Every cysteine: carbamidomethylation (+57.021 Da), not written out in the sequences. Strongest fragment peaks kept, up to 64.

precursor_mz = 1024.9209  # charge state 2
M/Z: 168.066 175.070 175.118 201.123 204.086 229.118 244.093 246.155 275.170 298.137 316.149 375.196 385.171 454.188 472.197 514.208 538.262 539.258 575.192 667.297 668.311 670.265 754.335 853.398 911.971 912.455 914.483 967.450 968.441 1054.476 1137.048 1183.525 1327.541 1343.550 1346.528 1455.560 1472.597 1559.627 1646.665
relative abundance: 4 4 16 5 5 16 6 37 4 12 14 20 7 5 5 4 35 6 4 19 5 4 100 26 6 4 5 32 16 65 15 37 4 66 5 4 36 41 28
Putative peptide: LDSSSSECESNVSEYEAR
Posterior probability: 99%
PTMs: only the fixed ones; Formula: C80H125N23O38S; Calculated mass: 2047.8277 Da; Explained intensity: 86%
Annotation: 175.070 (internal-SS); 175.118 (y1); 201.123 (a2); 229.118 (b2); 246.155 (y2); 298.137 (b3-H2O); 316.149 (b3); 375.196 (y3); 385.171 (b4-H2O); 472.197 (b5-H2O); 538.262 (y4); 667.297 (y5); 754.335 (y6); 853.398 (y7); 967.450 (y8); 1054.476 (y9); 1183.525 (y10); 1343.550 (y11); 1455.560 (y12-NH3); 1472.597 (y12); 1559.627 (y13); 1646.665 (y14)

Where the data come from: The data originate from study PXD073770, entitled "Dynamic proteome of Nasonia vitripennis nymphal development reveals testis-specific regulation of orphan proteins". The sample analysed here came from Nasonia vitripennis. Peptides were generated by digestion with trypsin. MS instrument: Q Exactive HF.